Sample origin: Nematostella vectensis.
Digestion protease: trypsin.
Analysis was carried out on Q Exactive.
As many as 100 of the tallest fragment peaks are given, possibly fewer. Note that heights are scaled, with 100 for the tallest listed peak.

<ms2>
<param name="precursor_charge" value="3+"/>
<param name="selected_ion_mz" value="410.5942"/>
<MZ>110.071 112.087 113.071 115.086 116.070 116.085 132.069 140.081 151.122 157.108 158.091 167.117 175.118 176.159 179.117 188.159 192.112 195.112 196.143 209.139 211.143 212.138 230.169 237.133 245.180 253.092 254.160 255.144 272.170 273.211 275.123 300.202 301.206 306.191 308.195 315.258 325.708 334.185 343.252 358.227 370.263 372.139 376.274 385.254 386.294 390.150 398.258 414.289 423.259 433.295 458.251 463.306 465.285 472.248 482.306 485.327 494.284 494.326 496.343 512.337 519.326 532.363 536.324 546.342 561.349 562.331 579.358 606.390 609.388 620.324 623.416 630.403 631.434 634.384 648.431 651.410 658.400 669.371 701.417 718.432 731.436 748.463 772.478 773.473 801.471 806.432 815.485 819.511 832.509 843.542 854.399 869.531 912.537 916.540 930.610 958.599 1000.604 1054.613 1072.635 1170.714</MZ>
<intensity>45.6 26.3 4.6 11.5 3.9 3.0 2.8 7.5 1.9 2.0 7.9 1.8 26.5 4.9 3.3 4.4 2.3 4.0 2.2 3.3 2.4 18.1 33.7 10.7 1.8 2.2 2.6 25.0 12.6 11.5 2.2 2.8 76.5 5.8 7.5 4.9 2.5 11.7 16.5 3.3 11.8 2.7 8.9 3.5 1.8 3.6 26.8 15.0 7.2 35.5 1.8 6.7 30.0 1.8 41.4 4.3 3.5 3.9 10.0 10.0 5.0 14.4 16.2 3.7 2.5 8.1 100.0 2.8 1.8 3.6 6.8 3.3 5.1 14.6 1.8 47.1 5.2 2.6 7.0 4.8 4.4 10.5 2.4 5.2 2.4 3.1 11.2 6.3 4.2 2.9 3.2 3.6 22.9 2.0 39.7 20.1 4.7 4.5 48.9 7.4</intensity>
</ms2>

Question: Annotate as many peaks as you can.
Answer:
112.087	imm. R-NH3
157.108	y1-H2O
158.091	y1-NH3
167.117	int(PP-CO)
175.118	y1
195.112	int(PP)
211.143	int(PL)
230.169	tag ion
254.160	y2-H2O
255.144	y2-NH3
272.170	y2
273.211	a1
301.206	b1
308.195	int(PPL)
370.263	a2
385.254	y3
398.258	b2
423.259	b6²⁺
465.285	y8²⁺
482.306	y4
519.326	b8-H2O²⁺
561.349	int(PRPPL)
562.331	y5-NH3
579.358	y5
623.416	a4
634.384	b4-NH3
651.410	b4
658.400	int(PPRPPL)
718.432	y6-NH3
731.436	b5-NH3
748.463	b5
815.485	y7-NH3
832.509	y7
912.537	y8-NH3
930.610	a7
958.599	b7

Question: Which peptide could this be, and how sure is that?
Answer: [TMT6plex]-APPRPPLPR
ID confidence: 99%
Next best: none in contention

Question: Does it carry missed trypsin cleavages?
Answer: None were missed.

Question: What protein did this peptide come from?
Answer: Vinculin (NEMVEDRAFT_v1g245872, A7SKI3), residues 735 to 743.

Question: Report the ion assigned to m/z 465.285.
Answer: mz=465.285; ion=y8²⁺; description=the last 8 residues (PPRPPLPR), charge 2+

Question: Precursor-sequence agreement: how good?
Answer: Taking 410.5942 as the calculated m/z, the error equals 0.0 ppm.